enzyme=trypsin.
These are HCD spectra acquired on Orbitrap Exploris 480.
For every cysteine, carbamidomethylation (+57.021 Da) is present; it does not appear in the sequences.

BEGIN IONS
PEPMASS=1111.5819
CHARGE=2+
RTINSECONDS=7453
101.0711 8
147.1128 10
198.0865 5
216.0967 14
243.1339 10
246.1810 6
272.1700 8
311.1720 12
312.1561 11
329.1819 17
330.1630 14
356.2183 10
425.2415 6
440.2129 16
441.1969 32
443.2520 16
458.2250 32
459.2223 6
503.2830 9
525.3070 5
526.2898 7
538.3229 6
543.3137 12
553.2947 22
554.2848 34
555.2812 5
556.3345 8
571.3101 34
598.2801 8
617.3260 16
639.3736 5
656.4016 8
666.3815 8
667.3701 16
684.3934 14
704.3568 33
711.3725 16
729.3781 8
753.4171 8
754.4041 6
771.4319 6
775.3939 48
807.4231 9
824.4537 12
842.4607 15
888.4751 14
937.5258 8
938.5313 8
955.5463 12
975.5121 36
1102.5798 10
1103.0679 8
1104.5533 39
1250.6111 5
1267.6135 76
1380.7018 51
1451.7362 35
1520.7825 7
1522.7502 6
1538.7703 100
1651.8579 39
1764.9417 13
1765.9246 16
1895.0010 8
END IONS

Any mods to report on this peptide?
No, nothing to report.

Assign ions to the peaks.
147.11  y1
246.18  y2
503.28  y4
617.33  y5
704.36  y6
775.39  y7
888.48  y8
975.51  y9
1104.55  y10
1267.61  y11
1380.70  y12
1451.74  y13
1538.77  y14
1651.86  y15
1764.94  y16
216.10  b2
329.18  b3
458.23  b4
571.31  b5
684.39  b6
771.43  b7
842.46  b8
955.55  b9
198.09  b2-H2O
311.17  b3-H2O
312.16  b3-NH3
440.21  b4-H2O
441.20  b4-NH3
553.29  b5-H2O
554.28  b5-NH3
666.38  b6-H2O
667.37  b6-NH3
753.42  b7-H2O
754.40  b7-NH3
824.45  b8-H2O
101.07  a1
543.31  a5
656.40  a6
1102.58  precursor-H2O++
1103.07  precursor-NH3++
243.13  int LE
356.22  int LEL
443.25  int SLEL

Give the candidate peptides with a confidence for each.
QSLELISALYESIASNQEVK
How sure: 99%

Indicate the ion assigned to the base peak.
Ion y14 is the peak at m/z 1538.7703: the last 14 residues (SALYESIASNQEVK), charge 1+.

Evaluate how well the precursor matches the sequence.
Calc. m/z 1111.5812, error +0.7 ppm.

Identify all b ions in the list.
b2, b3, b4, b5, b6, b7, b8 and b9.

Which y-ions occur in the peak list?
y1, y2, y4, y5, y6, y7, y8, y9, y10, y11, y12, y13, y14, y15 and y16.